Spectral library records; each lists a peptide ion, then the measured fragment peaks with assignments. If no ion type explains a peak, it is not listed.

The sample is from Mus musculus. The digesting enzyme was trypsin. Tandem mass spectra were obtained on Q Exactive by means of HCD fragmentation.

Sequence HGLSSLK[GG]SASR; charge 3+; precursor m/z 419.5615
662.357 ... 725 "y(5)"; 595.320 ... 683 "b(6)"; 577.309 ... 623 "b(6)-H2O"; 567.323 ... 374 "a(6)"
482.234 ... 624 "b(5)"; 464.223 ... 709 "b(5)-H2O"; 402.209 ... 271 "y(4)-H2O"; 395.205 ... 235 "b(4)"
377.193 ... 144 "b(4)-H2O"; 333.187 ... 916 "y(3)"; 331.683 ... 606 "y(5)^2"; 308.172 ... 421 "b(3)"
290.161 ... 96 "b(3)-H2O"; 262.150 ... 314 "y(2)"; 245.124 ... 142 "y(2)-NH3"; 195.088 ... 555 "b(2)"
175.119 ... 587 "y(1)"; 110.071 ... 999 "immonium H"
Chance of being right: 0.99

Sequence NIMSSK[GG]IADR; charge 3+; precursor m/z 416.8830
890.469 ... 175 "y(7)"; 803.434 ... 131 "y(6)"; 716.408 ... 74 "y(5)"; 511.257 ... 58 "y(8)^2"
474.266 ... 471 "y(4)"; 445.736 ... 71 "y(7)^2"; 436.731 ... 52 "y(7)-H2O^2"; 402.221 ... 78 "y(6)^2"
361.182 ... 632 "y(3)"; 358.706 ... 53 "y(5)^2"; 290.146 ... 117 "y(2)"; 228.134 ... 234 "b(2)"
219.079 ... 84 "int(MS)"; 200.139 ... 999 "a(2)"; 191.085 ... 114 "int(MS-CO)"; 175.119 ... 345 "y(1)"
104.053 ... 361 "immonium M"; 88.040 ... 163 "immonium D"; 87.056 ... 162 "a(1)"
Chance of being right: 0.99

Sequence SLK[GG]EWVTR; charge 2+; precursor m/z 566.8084
932.494 ... 696 "y(6)"; 758.382 ... 30 "b(5)"; 690.356 ... 917 "y(5)"; 672.348 ... 35 "y(5)-H2O"
572.305 ... 26 "b(4)"; 561.312 ... 591 "y(4)"; 557.800 ... 30 "precursor-H2O^2"; 554.292 ... 36 "b(4)-H2O"
523.294 ... 132 "y(7)^2"; 466.751 ... 499 "y(6)^2"; 443.261 ... 290 "b(3)"; 375.234 ... 269 "y(3)"
372.186 ... 88 "int(K[GG]E)"; 354.176 ... 31 "int(K[GG]E-H2O)"; 276.167 ... 297 "y(2)"; 201.124 ... 173 "b(2)"
175.119 ... 182 "y(1)"; 173.128 ... 999 "a(2)"; 86.097 ... 224 "immonium L/I"; 84.045 ... 22 "immonium E-H2O"
Chance of being right: 0.99

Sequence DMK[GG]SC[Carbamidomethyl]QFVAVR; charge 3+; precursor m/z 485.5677
966.479 ... 100 "y(8)"; 719.424 ... 186 "y(6)"; 702.399 ... 151 "y(6)-NH3"; 618.267 ... 121 "int(K[GG]SC[Carbamidomethyl]Q)"
591.360 ... 782 "y(5)"; 489.213 ... 212 "b(3)"; 444.293 ... 999 "y(4)"; 345.224 ... 866 "y(3)"
274.187 ... 151 "y(2)"; 248.071 ... 127 "int(SC[Carbamidomethyl])"; 247.074 ... 154 "b(2)"; 219.080 ... 671 "a(2)"
175.119 ... 620 "y(1)"; 171.113 ... 192 "int(VA)"; 158.092 ... 108 "y(1)-NH3"; 133.043 ... 169 "immonium C(cam)"
120.081 ... 923 "immonium F"; 101.071 ... 156 "immonium Q"
Chance of being right: 0.99

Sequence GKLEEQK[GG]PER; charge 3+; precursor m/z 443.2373
900.458 ... 35 "y(6)"; 685.354 ... 80 "b(6)"; 667.343 ... 33 "b(6)-H2O"; 643.353 ... 106 "y(4)"
557.293 ... 65 "b(5)"; 428.252 ... 58 "b(4)"; 424.229 ... 81 "y(9)^3"; 401.214 ... 999 "y(3)"
383.205 ... 37 "y(3)-H2O"; 322.180 ... 44 "y(4)^2"; 304.162 ... 58 "y(2)"; 281.197 ... 67 "b(3)-H2O"
201.111 ... 181 "y(3)^2"; 186.124 ... 203 "b(2)"; 175.119 ... 200 "y(1)"; 169.097 ... 20 "b(2)-NH3"
141.102 ... 119 "b(3)-H2O^2"; 102.055 ... 42 "immonium E"; 101.072 ... 44 "immonium Q"
Chance of being right: 0.99